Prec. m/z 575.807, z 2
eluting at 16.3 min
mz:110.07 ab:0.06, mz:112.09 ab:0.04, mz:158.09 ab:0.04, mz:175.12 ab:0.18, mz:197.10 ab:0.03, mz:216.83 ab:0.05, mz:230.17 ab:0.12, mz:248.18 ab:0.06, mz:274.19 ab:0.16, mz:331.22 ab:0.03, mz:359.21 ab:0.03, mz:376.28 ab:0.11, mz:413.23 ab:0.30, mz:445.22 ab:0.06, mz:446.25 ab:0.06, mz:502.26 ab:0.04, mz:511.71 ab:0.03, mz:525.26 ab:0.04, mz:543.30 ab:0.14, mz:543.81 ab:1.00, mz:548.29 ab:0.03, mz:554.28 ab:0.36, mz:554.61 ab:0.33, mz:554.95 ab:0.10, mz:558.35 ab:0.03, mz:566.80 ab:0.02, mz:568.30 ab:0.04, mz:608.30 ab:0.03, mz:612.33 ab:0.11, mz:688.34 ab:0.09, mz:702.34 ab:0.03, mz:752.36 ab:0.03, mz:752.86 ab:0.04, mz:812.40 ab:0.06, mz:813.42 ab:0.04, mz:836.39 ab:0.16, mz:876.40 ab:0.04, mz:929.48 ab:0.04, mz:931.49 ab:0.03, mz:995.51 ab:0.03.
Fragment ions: y1 = 175.12, y2 = 274.19, b1 = 359.21, y1-NH3 = 158.09, a1 = 331.22, prec-H2O²⁺ = 566.80, imm(R-NH3) = 112.09, intact tag = 230.17
Sequence: (+229.16)-EFENQVR, very low; alternatively (+229.16)-ENLM(+15.99)GSVR, very low
The fragments do not clearly separate these candidates.

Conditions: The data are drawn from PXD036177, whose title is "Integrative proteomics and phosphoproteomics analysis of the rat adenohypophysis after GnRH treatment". The sample was prepared from Rattus norvegicus. Conditions of this sample: material: adenohypophysis; multiplexed conditions: negative control and GnRH (gonadorelin) treated. Proteins were cut into peptides with trypsin. The peptide ions were fragmented by HCD; the mass spectrometer was Q Exactive HF.